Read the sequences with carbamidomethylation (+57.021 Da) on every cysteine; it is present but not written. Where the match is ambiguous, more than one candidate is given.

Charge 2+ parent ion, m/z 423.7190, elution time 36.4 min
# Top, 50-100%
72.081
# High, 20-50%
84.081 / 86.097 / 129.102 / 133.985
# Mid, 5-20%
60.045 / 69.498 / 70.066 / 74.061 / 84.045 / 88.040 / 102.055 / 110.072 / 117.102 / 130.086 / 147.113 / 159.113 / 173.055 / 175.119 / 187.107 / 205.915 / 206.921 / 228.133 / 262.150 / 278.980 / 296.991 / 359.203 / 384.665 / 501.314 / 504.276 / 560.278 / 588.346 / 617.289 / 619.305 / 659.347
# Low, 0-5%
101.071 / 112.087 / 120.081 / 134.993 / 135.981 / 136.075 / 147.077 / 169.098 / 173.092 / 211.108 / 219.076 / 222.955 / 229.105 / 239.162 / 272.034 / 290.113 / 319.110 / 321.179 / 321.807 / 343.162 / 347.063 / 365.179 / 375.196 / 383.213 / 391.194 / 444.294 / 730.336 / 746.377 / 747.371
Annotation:
- 72.081: imm(V)
- 86.097: imm(L/I)
- 619.305: y5
- 175.119: y1
- 262.150: y2
- 228.133: b2
- 60.045: imm(S)
- 84.045: imm(E-H2O)
- 102.055: imm(E)
- 88.040: imm(D)
- 504.276: y4
- 391.194: y3
- 101.071: imm(Q)
- 211.108: b2-NH3
- 747.371: y6
- 112.087: imm(R-NH3)
- 730.336: y6-NH3
- 365.179: y6-H2O(2+)
- 343.162: b3
What it could be: {"VQDLESR": "high"}
Chemical formula: C34H59N11O14; Monoisotopic mass: 845.4243 Da; Precursor error: -1.0 ppm; Share of listed intensity explained: 40%; Backbone bonds with an ion: 6 of 6; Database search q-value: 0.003; Protein match: PTB domain-containing engulfment adapter protein 1 (Gulp1, Q8K2A1); Precursor neutral mass: 845.423 Da; Residues the ladder does not order: none

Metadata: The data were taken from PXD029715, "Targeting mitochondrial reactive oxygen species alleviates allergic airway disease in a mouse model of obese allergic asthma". Species in the dataset: Bos taurus and Mus musculus. The study tests whether targeting mitochondrial reactive oxygen species with MitoQuinone alleviates house dust mite induced allergic airway disease in lean (low-fat diet) and obese (high-fat diet) mice. Lung lysates were enriched for cysteine-sulfenylated proteins to profile the airway oxidome across the PBS, HDM and HDM plus MitoQ groups in each diet. Sample details: material: lung tissue; extract: DCP-Bio1 pull-down of cysteine-sulfenylated proteins. Proteolysis was carried out with trypsin. Note that the instrument was Q Exactive Plus.